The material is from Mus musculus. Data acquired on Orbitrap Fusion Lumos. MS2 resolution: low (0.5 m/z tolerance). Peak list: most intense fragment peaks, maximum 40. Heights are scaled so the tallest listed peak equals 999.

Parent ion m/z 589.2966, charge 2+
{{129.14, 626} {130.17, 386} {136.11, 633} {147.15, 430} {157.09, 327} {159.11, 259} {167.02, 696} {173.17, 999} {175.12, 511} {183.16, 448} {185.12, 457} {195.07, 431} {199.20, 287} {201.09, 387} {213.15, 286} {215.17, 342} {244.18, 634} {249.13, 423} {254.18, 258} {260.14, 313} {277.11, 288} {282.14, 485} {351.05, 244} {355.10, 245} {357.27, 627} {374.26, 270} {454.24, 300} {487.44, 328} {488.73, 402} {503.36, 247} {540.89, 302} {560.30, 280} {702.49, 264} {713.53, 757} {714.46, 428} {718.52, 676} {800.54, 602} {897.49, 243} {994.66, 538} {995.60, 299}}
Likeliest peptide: IS[+79.9663]PSPELNLK
Match probability: 0.95
Also possible: ISPS[+79.9663]PELNLK [0.05]
Elemental formula: C49H85N12O19P
Bonds covered: 7 of 9
Protein: Zinc finger protein 638 (Znf638, Q61464)
Location: 1568-1577
Stretches of unproven order: I1-S2, P5-E6
Ion assignments, assuming the first: 713.53 is y6, 357.27 is y6 2+ or y3-NH3, 129.14 is y1-H2O, 800.54 is y7, 183.16 is b2-H3PO4, 147.15 is y1, 714.46 is y6 isotope, 487.44 is y4, 260.14 is y2, 374.26 is y3, 897.49 is y8